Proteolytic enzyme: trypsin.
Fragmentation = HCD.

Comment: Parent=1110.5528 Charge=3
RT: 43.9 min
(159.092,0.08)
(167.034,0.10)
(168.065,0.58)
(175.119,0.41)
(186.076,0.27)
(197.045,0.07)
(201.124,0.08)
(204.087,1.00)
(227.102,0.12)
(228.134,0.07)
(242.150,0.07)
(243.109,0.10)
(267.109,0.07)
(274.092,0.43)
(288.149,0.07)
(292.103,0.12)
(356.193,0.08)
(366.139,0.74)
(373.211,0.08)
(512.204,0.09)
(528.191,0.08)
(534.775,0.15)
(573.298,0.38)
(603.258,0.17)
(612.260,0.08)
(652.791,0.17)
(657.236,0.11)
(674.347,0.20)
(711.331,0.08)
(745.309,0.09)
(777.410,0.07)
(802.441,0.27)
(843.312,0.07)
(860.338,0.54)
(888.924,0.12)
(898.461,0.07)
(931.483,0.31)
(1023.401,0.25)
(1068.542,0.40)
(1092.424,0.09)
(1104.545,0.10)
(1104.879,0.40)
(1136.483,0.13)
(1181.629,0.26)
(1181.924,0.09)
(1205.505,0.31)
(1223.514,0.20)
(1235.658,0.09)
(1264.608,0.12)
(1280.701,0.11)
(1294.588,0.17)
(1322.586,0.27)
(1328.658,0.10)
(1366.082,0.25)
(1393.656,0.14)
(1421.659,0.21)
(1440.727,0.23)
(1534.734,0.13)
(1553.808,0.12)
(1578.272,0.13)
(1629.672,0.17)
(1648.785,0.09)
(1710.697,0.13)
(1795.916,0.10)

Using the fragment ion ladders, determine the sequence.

For the precursor at m/z 1110.5528 in charge state 3+, the neutral mass is 3328.637 Da.

y series, C-terminal residue first, counted from water plus a proton (19.018):
y1 175.119: +156.101 = R
y ion 573.298: +398.179 = an unresolved gap
y ion 674.347: +101.049 = T
y ion 802.441: +128.094 = K
y ion 931.483: +129.042 = E
y ion 1068.542: +137.059 = H
y ion 1181.629: +113.087 = L/I
y ion 1280.701: +99.072 = V
y ion 1440.727: +160.026 = C(+57.02)
y ion 1553.808: +113.081 = L/I
y ion 1795.916: +242.108 = a gap that fits E + L/I, or N + Q (order open)
Mass difference, last y ion to MH+: 1533.73 = an unresolved gap

b ladder, read from the N-terminal end, beginning with a proton (1.007):
b2 288.149: +287.142 = a gap that fits M + R, or T + W (order open)
b ion 745.309: +457.160 = an unresolved gap
b ion 860.338: +115.029 = D
b ion 1023.401: +163.063 = Y
b ion 1136.483: +113.082 = L/I
b ion 1223.514: +87.031 = S
b ion 1322.586: +99.072 = V
b ion 1421.659: +99.073 = V
b ion 1534.734: +113.075 = L/I
b ion 1648.785: +114.051 = N

The complement of y 1553.808 lies 128.06 from b 1648.785: Q

From these steps alone: (287.142 Da)(457.160 Da)DYLSVVLNQLC[+57.0215]VLHEKT(398.179 Da)R. Each L may be isoleucine.

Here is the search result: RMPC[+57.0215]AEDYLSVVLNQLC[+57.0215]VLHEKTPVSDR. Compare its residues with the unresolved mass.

The gap of 287.142 is RM, calculated 287.142.
The gap of 457.160 is PC[+57.0215]AE, calculated 457.163.
The gap of 398.179 is PVSD, calculated 398.180.
The peptide's calculated mass is 3328.637 Da.

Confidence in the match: firm, 99%
Annotation: 175.119 is y1, 201.124 is internal LS, 228.134 is internal LN, 242.150 is internal QL, 243.109 is internal NQ, 267.109 is internal HE, 288.149 is b2, 356.193 is internal LNQ, 512.204 is b8(2+), 534.775 is y9(2+), 573.298 is y5, 603.258 is b10-H2O(2+), 612.260 is b10(2+), 652.791 is b11-H2O(2+), 674.347 is y6, 711.331 is b12(2+), 745.309 is b6, 777.410 is y13(2+), 802.441 is y7, 843.312 is b7-NH3, 860.338 is b7, 888.924 is b15(2+), 898.461 is y15(2+), 931.483 is y8, 1023.401 is b8, 1068.542 is y9, 1104.545 is precursor-H2O(3+), 1104.879 is precursor-NH3(3+), 1136.483 is b9, 1181.629 is y10, 1205.505 is b10-H2O, 1223.514 is b10, 1235.658 is y21(2+), 1264.608 is b21(2+), 1280.701 is y11, 1294.588 is a11, 1322.586 is b11, 1328.658 is b22(2+), 1393.656 is a12, 1421.659 is b12, 1440.727 is y12, 1534.734 is b13, 1553.808 is y13, 1578.272 is b27(2+), 1648.785 is b14, 1795.916 is y15